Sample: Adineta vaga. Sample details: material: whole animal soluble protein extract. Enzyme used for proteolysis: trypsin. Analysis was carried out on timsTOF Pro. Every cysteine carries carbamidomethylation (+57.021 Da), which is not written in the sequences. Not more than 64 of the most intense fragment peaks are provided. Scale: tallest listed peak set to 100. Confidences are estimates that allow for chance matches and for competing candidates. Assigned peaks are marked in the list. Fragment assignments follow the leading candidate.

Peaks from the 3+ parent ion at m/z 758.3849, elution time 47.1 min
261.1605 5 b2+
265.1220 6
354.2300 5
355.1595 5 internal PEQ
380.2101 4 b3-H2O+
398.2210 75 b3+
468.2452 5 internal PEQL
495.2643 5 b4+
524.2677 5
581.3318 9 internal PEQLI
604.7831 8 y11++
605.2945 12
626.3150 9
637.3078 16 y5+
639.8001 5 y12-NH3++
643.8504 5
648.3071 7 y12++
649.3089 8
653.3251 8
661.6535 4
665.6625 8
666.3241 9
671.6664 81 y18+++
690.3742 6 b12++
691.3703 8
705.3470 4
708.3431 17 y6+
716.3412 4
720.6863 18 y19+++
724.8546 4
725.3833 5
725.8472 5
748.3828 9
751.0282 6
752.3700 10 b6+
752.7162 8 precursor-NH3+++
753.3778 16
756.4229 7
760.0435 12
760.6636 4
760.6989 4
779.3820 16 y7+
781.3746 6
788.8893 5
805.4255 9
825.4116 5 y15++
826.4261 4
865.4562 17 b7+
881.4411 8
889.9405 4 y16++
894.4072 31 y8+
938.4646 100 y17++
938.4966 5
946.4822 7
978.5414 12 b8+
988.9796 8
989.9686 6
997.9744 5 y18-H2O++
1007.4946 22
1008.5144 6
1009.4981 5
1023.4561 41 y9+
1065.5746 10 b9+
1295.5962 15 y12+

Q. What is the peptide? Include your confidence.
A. LFHPEQLISGKEDAANNYAR
Certainty: firm